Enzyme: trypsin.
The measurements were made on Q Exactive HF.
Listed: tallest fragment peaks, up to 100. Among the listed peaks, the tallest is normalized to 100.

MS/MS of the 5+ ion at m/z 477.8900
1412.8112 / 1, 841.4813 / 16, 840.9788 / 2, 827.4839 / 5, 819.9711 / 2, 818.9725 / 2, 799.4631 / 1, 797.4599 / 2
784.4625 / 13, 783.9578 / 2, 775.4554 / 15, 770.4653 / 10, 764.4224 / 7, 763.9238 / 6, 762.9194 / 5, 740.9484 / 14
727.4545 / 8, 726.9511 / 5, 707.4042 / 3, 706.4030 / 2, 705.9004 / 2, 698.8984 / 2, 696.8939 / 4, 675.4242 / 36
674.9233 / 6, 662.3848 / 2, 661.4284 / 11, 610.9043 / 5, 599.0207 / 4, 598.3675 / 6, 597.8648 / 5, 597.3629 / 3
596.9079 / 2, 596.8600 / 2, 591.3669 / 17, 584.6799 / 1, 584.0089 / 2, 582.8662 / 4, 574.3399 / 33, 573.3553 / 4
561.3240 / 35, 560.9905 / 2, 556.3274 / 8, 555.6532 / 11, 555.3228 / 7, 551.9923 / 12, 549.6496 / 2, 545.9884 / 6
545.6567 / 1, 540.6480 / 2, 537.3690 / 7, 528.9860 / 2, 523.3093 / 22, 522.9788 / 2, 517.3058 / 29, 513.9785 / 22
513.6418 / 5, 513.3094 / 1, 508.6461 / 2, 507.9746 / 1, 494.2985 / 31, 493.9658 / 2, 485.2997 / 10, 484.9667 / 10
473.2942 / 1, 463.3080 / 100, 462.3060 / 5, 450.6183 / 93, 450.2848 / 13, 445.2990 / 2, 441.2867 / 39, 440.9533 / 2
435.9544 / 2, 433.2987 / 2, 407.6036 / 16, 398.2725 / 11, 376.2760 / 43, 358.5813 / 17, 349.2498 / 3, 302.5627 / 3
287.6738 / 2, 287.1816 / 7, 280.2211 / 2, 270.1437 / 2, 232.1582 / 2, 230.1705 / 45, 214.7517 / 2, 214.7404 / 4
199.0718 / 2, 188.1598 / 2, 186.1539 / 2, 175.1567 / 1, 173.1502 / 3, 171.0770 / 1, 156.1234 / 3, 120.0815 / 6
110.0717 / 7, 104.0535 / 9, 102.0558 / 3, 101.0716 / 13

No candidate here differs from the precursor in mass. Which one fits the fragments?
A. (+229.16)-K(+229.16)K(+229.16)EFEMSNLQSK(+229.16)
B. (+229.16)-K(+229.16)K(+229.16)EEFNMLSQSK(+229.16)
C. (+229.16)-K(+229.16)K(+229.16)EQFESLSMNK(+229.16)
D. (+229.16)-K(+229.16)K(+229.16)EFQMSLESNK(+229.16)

A
Ion types: b and y; matched: 17 for A, 9 for B, 5 for C and 11 for D.

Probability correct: 0.90
Identified fragments:
376.2760	y1
463.3080	y2
232.1582	y2^2
591.3669	y3
537.3690	b3^2
358.5813	b3^3
610.9043	b4^2
407.6036	b4^3
675.4242	b5^2
450.6183	b5^3
740.9484	b6^2
494.2985	b6^3
784.4625	b7^2
523.3093	b7^3
841.4813	b8^2
561.3240	b8^3
599.0207	b9^3
445.2990	y2-H2O
573.3553	y3-H2O
574.3399	y3-NH3
287.1816	y3-H2O^2
287.6738	y3-NH3^2
775.4554	b7-H2O^2
101.0716	imm. Q
102.0558	imm. E
104.0535	imm. M
120.0815	imm. F
230.1705	cleaved tag